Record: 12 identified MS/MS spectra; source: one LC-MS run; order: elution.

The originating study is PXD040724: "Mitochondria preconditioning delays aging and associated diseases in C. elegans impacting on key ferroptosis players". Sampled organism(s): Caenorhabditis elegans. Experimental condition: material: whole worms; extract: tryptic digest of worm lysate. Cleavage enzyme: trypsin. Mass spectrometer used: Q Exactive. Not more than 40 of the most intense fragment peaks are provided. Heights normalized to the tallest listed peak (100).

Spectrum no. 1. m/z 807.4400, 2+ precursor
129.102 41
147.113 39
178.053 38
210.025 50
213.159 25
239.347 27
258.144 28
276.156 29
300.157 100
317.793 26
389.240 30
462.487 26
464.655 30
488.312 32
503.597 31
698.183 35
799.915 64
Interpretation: LGELKNDNLEVIEK [probable]
Calculated mass: 1612.8672 Da
Intensity explained: 46%
Source protein: Isoleucine--tRNA ligase, cytoplasmic (iars-1, Q21926)
Residues: 265-278
Annotated peaks:
m/z 147.113: y1+
m/z 276.156: y2+
m/z 389.240: y3+
m/z 488.312: y4+
m/z 300.157: b3+
m/z 129.102: y1-H2O+
m/z 258.144: y2-H2O+

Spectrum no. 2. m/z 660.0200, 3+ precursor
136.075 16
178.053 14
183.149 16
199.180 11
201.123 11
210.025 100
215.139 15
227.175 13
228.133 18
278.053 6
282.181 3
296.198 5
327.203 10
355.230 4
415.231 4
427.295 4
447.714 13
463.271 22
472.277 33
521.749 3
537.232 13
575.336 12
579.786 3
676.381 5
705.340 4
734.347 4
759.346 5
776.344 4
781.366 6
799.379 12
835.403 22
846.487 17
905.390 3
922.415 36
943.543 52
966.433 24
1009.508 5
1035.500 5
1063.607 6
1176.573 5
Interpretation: LGEDSKEYIPGTLSIVEK [probable]
Calculated mass: 1977.0306 Da
Intensity explained: 36%
Source protein: TBC1 domain family member 15 (tbc-14, A0A164D380)
Residues: 48-65
Annotated peaks:
m/z 575.336: y5+
m/z 846.487: y8+
m/z 943.543: y9+
m/z 472.277: y9++
m/z 759.346: b7+
m/z 922.415: b8+
m/z 1035.500: b9+
m/z 415.231: y8-NH3++
m/z 463.271: y9-H2O++
m/z 905.390: b8-NH3+
m/z 136.075: immonium Y

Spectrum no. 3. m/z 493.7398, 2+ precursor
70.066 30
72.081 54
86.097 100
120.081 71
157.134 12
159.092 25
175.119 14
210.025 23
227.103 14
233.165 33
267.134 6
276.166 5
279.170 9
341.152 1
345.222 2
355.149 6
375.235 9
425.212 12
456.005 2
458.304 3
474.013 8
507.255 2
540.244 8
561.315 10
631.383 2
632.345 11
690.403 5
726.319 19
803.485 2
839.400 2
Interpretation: FLWDSYR [confident]
Calculated mass: 985.4658 Da
Intensity explained: 58%
Source protein: Eukaryotic translation initiation factor 3 subunit A (egl-45, P34339)
Residues: 153-159
Annotated peaks:
m/z 175.119: y1+
m/z 425.212: y3+
m/z 540.244: y4+
m/z 726.319: y5+
m/z 839.400: y6+
m/z 355.149: y5-NH3++
m/z 233.165: a2+
m/z 86.097: immonium L/I
m/z 120.081: immonium F
m/z 159.092: immonium W

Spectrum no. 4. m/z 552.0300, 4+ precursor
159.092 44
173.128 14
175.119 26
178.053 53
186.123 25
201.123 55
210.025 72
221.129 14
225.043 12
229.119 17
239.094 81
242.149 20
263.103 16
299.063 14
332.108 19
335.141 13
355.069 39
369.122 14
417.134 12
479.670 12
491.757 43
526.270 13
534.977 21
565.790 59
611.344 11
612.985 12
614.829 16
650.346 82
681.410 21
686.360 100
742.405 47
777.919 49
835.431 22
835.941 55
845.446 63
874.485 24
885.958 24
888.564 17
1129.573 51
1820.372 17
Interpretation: ATFDTDALAAVFHGGEDALKR [confident]
Calculated mass: 2204.0862 Da
Intensity explained: 35%
Source protein: Probable acyl-coenzyme A oxidase acox-1.5 (acox-1.5, P34355)
Residues: 22-42
Annotated peaks:
m/z 175.119: y1+
m/z 845.446: y8+
m/z 491.757: y9++
m/z 1129.573: y10+
m/z 614.829: y11++
m/z 650.346: y12++
m/z 742.405: y14++
m/z 777.919: y15++
m/z 835.431: y16++
m/z 885.958: y17++
m/z 242.149: AAV internal
m/z 332.108: DTD internal

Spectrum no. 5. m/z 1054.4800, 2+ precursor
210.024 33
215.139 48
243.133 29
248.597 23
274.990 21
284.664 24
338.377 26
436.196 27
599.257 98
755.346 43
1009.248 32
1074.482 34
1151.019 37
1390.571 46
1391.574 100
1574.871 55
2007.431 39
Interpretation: LTLENFDGSDNFGVYTC[+57.0215]R [probable]
Calculated mass: 2106.9317 Da
Intensity explained: 46%
Source protein: NCAM (Neural cell adhesion molecule) homolog (ncam-1, Q8MQ86)
Residues: 564-581
Annotated peaks:
m/z 436.196: y3+
m/z 599.257: y4+
m/z 755.346: y6+
m/z 1390.571: y12+
m/z 215.139: b2+
m/z 1074.482: b10-H2O+
m/z 243.133: LE internal

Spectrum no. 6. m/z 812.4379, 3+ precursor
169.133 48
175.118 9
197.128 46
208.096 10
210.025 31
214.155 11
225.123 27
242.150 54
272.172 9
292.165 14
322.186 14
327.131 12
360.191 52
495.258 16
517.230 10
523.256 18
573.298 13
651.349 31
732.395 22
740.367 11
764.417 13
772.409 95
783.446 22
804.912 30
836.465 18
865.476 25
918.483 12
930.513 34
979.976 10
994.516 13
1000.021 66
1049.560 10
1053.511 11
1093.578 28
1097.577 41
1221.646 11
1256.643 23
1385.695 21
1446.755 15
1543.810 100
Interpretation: LQPVYYKPPQNLETFELSLR [probable]
Calculated mass: 2434.2896 Da
Intensity explained: 59%
Source protein: Acetoacetyl-CoA synthetase (sur-5, Q21166)
Residues: 43-62
Annotated peaks:
m/z 175.118: y1+
m/z 865.476: y7+
m/z 994.516: y8+
m/z 1221.646: y10+
m/z 1446.755: y12+
m/z 1543.810: y13+
m/z 772.409: y13++
m/z 1097.577: y18++
m/z 242.150: b2+
m/z 225.123: b2-NH3+
m/z 214.155: a2+
m/z 169.133: PV-CO internal
m/z 197.128: PV internal
m/z 292.165: YK internal
m/z 327.131: YY internal
m/z 360.191: PVY internal
m/z 523.256: PVYY internal
m/z 651.349: PVYYK internal

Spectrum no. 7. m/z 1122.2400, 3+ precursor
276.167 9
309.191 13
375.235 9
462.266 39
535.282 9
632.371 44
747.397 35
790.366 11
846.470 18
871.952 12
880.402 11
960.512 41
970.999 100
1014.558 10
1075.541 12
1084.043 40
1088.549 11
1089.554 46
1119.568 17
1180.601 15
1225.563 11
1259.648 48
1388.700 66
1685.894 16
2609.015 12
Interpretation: LVGGLISEEASAAPEPTGPSIEGLENVDGLSVTR [probable]
Calculated mass: 3363.7046 Da
Intensity explained: 84%
Source protein: Delta(3),Delta(2)-enoyl-CoA isomerase (ech-4, Q09603)
Residues: 100-133
Annotated peaks:
m/z 276.167: y2+
m/z 375.235: y3+
m/z 462.266: y4+
m/z 632.371: y6+
m/z 747.397: y7+
m/z 846.470: y8+
m/z 960.512: y9+
m/z 1089.554: y10+
m/z 1259.648: y12+
m/z 1388.700: y13+
m/z 871.952: y17++
m/z 970.999: y19++
m/z 1084.043: y21++
m/z 1119.568: y22++
m/z 1075.541: y21-NH3++
m/z 309.191: b4-H2O+

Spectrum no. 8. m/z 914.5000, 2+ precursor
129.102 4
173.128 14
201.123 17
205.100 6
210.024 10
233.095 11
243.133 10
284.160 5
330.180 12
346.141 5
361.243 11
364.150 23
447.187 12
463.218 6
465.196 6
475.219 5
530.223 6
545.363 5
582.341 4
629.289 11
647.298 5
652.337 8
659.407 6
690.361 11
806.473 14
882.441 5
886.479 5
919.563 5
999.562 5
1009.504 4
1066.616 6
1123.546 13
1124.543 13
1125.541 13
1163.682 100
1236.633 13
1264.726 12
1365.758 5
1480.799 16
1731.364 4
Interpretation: VTFDTTPFIFNAITIK [confident]
Calculated mass: 1826.9818 Da
Intensity explained: 64%
Source protein: Alcohol dehydrogenase 1 (adh-1, Q17334)
Residues: 278-293
Annotated peaks:
m/z 361.243: y3+
m/z 545.363: y5+
m/z 659.407: y6+
m/z 806.473: y7+
m/z 919.563: y8+
m/z 1066.616: y9+
m/z 1163.682: y10+
m/z 582.341: y10++
m/z 1264.726: y11+
m/z 1365.758: y12+
m/z 1480.799: y13+
m/z 201.123: b2+
m/z 463.218: b4+
m/z 129.102: y1-H2O+
m/z 330.180: b3-H2O+
m/z 647.298: b6-H2O+
m/z 173.128: a2+
m/z 346.141: TFD-H2O internal
m/z 364.150: TFD internal
m/z 465.196: TFDT internal
m/z 690.361: PFIFNA internal

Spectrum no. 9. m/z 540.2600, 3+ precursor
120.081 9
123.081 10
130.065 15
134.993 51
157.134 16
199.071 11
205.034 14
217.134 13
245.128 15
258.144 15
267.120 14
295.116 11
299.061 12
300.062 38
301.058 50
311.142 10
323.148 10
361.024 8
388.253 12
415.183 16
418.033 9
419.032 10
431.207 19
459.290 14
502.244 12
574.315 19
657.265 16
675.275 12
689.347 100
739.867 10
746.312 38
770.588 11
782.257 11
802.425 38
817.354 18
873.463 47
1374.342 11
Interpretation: EDPFWAAIDDALQK [confident]
Calculated mass: 1617.7675 Da
Intensity explained: 55%
Source protein: N-acyl-aliphatic-L-amino acid amidohydrolase (C06A6.4, Q5WRS4)
Residues: 329-342
Annotated peaks:
m/z 388.253: y3+
m/z 459.290: y4+
m/z 574.315: y5+
m/z 689.347: y6+
m/z 802.425: y7+
m/z 873.463: y8+
m/z 675.275: b5+
m/z 746.312: b6+
m/z 817.354: b7+
m/z 258.144: y2-NH3+
m/z 657.265: b5-H2O+
m/z 217.134: PF-CO internal
m/z 245.128: PF internal
m/z 415.183: AIDD internal
m/z 431.207: PFW internal
m/z 502.244: PFWA internal
m/z 120.081: immonium F

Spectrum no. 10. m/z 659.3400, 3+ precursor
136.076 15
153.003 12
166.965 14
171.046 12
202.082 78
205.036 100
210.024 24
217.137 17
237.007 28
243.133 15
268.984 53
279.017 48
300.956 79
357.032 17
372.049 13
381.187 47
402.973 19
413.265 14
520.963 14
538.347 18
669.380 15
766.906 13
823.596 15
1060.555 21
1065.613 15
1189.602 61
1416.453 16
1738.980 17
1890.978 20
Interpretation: SNIEMIVEEYVMLLHR [probable]
Calculated mass: 1974.9907 Da
Intensity explained: 27%
Source protein: Proteasome activator complex subunit 4 (C14C10.5, Q17971)
Residues: 985-1000
Annotated peaks:
m/z 538.347: y4+
m/z 669.380: y5+
m/z 1060.555: y8+
m/z 1189.602: y9+
m/z 766.906: y12++
m/z 202.082: b2+
m/z 136.076: immonium Y

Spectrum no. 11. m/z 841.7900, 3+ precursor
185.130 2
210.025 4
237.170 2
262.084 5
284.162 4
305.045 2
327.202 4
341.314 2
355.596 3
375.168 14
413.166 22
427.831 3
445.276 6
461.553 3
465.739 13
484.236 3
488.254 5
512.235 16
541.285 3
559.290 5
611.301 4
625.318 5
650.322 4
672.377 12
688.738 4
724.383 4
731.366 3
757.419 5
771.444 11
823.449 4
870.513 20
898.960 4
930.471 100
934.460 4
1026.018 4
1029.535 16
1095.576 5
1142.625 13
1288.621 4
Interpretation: TC[+57.0215]LIAIVVPDAEVLVPAMADQGIK [probable]
Calculated mass: 2522.3488 Da
Intensity explained: 77%
Source protein: Long-chain-fatty-acid--CoA ligase (acs-13, V6CLI5)
Residues: 624-647
Annotated peaks:
m/z 445.276: y4+
m/z 930.471: y9+
m/z 465.739: y9++
m/z 1029.535: y10+
m/z 1142.625: y11+
m/z 262.084: b2+
m/z 375.168: b3+
m/z 488.254: b4+
m/z 559.290: b5+
m/z 672.377: b6+
m/z 771.444: b7+
m/z 870.513: b8+
m/z 541.285: b5-H2O+
m/z 185.130: IA internal
m/z 413.166: PDAE internal
m/z 512.235: PDAEV internal
m/z 625.318: PDAEVL internal

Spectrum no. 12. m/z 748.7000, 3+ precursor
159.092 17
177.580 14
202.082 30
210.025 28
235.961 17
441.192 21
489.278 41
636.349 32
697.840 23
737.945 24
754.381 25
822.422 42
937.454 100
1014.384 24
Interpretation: SNLPENVPDEVIDWFLNSR [probable]
Calculated mass: 2243.0859 Da
Intensity explained: 65%
Source protein: Sister chromatid cohesion protein DCC1 (dscc-1, O44992)
Residues: 284-302
Annotated peaks:
m/z 489.278: y4+
m/z 636.349: y5+
m/z 822.422: y6+
m/z 937.454: y7+
m/z 202.082: b2+
m/z 754.381: b7+
m/z 159.092: immonium W